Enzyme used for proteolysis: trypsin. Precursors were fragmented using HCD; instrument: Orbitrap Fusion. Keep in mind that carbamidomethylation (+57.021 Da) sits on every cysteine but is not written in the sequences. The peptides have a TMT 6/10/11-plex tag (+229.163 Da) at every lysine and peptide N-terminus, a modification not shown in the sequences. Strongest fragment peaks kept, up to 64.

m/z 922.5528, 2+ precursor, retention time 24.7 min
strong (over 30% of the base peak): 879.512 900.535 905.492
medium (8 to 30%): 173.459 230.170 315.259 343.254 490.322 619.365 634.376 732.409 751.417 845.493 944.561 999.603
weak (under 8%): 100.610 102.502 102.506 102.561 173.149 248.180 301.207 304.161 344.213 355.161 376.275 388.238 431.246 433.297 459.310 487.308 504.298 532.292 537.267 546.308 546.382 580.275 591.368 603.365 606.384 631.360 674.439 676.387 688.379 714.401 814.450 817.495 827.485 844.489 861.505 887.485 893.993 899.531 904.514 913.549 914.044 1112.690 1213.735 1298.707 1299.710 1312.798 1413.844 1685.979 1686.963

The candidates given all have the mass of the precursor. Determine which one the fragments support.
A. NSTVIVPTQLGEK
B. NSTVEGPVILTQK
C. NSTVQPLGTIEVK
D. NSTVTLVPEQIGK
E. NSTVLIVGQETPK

NSTVTLVPEQIGK, labeled D.

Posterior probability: 99%
What each peak is: 900.535 [y6], 230.170 [whole tag], 944.561 [b7], 845.493 [b6], 732.409 [b5], 999.603 [y7], 433.297 [y2], 631.360 [b4], 1213.735 [y9], 827.485 [b6-H2O], 532.292 [b3], 914.044 [prec-H2O++ M+1], 376.275 [y1], 546.382 [y3], 344.213 [b1], 674.439 [y4], 913.549 [prec-H2O++], 1112.690 [y8], 431.246 [b2], 1299.710 [b10 M+1], 603.365 [a4], 817.495 [a6], 355.161 [int(PEQ)], 714.401 [b5-H2O], 1312.798 [y10], 1298.707 [b10], 504.298 [a3], 1413.844 [y11]